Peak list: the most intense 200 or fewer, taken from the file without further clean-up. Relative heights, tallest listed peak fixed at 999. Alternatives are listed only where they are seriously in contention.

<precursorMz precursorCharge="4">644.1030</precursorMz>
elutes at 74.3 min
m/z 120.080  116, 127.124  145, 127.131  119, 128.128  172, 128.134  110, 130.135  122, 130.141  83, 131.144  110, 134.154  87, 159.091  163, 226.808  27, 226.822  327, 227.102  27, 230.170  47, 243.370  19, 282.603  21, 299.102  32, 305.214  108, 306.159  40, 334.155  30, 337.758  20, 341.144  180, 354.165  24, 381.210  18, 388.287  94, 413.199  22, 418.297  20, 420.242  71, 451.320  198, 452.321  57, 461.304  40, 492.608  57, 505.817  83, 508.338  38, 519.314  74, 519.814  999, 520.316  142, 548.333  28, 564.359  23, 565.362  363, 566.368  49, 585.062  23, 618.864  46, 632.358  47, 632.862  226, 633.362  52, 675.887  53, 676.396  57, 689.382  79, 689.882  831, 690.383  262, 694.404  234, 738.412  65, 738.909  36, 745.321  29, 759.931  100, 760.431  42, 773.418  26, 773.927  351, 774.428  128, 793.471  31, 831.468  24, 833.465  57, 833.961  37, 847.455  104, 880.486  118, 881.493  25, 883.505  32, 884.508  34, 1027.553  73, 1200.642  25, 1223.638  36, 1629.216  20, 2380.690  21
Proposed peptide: [TMTpro]-DWK[TMTpro]PENPAFWENK[TMTpro]
Chance of being right: 99%
Mods: a TMTpro tag on the N-terminus, a TMTpro tag on K3 and a TMTpro tag on K13
Formula: C102[13C]21H180N22[15N]6O31
Theoretical neutral mass: 2572.3896 Da
Matched intensity: 78%
Bonds covered: 10 of 12
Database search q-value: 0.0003
Precursor neutral mass: 2572.383 Da
Stretches of unproven order: W2-K3, P4-E5
Explained peaks: 451.320 [y1+]; 565.362 [y2+]; 694.404 [y3+]; 880.486 [y4+]; 1027.553 [y5+]; 420.242 [b1+]; 519.814 [b3++]; 632.862 [b5++]; 689.882 [b6++]; 738.412 [b7++]; 773.927 [b8++]; 847.455 [b9++]; 548.333 [y2-NH3+]; 676.396 [y3-H2O+]; 227.102 [int(PE)]; 306.159 [int(FW-CO)]; 334.155 [int(FW)]; 341.144 [int(PEN)]; 120.080 [imm. F]; 159.091 [imm. W]; 305.214 [cleaved tag]; 127.124 [reporter ion]; 127.131 [reporter ion]; 128.128 [reporter ion]; 128.134 [reporter ion]; 130.135 [reporter ion]; 130.141 [reporter ion]; 131.144 [reporter ion]; 134.154 [reporter ion]; 452.321 [y1+ iso1]; 520.316 [b3++ iso1]; 566.368 [y2+ iso1]; 633.362 [b5++ iso1]; 690.383 [b6++ iso1]; 738.909 [b7++ iso1]; 774.428 [b8++ iso1]; 881.493 [y4+ iso1]

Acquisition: The digest was prepared with trypsin. The experiment used Orbitrap Fusion Lumos as its mass spectrometer.